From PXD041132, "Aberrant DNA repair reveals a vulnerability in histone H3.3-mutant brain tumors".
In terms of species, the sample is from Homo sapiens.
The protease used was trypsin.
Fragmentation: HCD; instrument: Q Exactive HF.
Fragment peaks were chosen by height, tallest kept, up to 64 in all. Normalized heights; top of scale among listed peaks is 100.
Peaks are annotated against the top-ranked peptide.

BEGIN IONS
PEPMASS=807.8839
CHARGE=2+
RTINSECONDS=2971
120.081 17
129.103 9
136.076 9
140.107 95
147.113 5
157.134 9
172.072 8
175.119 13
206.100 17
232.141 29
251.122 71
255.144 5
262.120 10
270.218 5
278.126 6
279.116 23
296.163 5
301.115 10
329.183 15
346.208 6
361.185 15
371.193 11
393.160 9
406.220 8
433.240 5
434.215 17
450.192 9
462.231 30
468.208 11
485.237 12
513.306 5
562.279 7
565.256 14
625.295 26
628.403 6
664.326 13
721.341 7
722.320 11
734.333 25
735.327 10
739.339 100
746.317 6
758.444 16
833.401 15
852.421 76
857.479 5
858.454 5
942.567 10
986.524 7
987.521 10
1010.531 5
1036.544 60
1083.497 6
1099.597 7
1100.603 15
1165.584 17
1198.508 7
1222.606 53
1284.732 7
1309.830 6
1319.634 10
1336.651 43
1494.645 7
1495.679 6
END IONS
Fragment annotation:
mz,ion
739.339,y6
852.421,y7
251.122,a2
1036.544,y8
1222.606,y10
1336.651,y11
462.231,y4
232.141,y2
625.295,y5
279.116,b2
1165.584,y9
120.081,imm F
361.185,y3
175.119,y1
485.237,internal NGEK[Propionyl]
371.193,internal GEK[Propionyl]
1319.634,y11-17
301.115,internal NGE
262.120,internal FN
136.076,imm Y
393.160,b3
172.072,internal NG
746.317,b6-17
Proposed peptide: MFNGEK[Propionyl]INYTEGR
Estimated probability: 90%
PTMs: propionylation on K6 | Precursor error: +1.5 ppm | Explained intensity: 59% | Bonds covered: 11 of 12 | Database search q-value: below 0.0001 | From protein: Glucose-6-phosphate isomerase (GPI, P06744) | Location: 84-96 | Measured neutral mass: 1613.753 Da